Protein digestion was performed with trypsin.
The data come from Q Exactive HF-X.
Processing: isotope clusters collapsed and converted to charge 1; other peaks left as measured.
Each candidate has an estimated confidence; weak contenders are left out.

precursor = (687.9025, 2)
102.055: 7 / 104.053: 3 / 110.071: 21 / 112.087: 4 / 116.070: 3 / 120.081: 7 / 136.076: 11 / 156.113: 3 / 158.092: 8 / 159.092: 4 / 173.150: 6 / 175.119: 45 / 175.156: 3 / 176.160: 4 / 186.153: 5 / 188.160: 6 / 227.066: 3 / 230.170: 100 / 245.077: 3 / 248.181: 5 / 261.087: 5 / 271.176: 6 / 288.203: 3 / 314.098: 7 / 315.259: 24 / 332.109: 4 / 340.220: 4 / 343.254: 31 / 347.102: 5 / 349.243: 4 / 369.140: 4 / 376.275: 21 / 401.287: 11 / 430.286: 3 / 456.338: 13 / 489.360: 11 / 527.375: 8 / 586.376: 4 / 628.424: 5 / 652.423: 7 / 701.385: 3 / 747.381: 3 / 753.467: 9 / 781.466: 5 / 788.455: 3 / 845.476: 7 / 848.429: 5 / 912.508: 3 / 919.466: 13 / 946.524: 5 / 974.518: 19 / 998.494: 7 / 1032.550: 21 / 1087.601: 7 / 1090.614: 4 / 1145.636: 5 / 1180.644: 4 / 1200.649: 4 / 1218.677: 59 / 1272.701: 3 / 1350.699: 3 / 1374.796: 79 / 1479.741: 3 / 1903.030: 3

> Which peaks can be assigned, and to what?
{"175.12": "y1 +R", "288.20": "y2 +L", "401.29": "y3 +L", "747.38": "y6 +C[Carbamidomethyl]GE", "848.43": "y7 +T", "919.47": "y8 +A", "1032.55": "y9 +I", "343.25": "b1 +[TMT6plex]-I", "456.34": "b2 +I", "527.38": "b3 +A", "628.42": "b4 +T", "788.46": "b5 +C[Carbamidomethyl]", "845.48": "b6 +G", "974.52": "b7 +E", "1087.60": "b8 +L", "158.09": "y1-NH3", "271.18": "y2-NH3", "315.26": "a1", "946.52": "a7", "1374.80": "p", "347.10": "internal C[Carbamidomethyl]GE", "102.06": "imm E", "112.09": "imm R-NH3", "230.17": "cleaved tag"}

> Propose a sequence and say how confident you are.
[TMT6plex]-IIATC[Carbamidomethyl]GELLR, 0.99